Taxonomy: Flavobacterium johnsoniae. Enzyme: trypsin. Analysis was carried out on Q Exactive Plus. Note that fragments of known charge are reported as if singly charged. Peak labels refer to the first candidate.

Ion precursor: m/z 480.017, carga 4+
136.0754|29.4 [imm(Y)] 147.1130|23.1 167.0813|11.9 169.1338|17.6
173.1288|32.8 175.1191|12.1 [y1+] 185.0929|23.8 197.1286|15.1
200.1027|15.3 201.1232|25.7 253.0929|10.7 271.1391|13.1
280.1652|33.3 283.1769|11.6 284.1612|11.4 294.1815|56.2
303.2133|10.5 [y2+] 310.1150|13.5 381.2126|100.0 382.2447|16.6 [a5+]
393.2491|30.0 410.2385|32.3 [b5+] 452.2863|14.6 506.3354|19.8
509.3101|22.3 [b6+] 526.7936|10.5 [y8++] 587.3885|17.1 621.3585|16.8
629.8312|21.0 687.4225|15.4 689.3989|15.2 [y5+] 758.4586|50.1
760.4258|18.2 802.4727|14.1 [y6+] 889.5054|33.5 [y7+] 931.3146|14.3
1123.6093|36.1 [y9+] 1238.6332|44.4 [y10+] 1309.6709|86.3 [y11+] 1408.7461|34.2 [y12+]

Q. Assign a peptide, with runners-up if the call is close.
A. VGGPVVVADAYSLKEEKR
Estimated confidence: secure, 99%

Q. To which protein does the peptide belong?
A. PKD-like domain-containing protein (SAMN05444388_101533, A0A1M5GRZ9), residues 181 to 198; it is shared, with other genes numbering 1.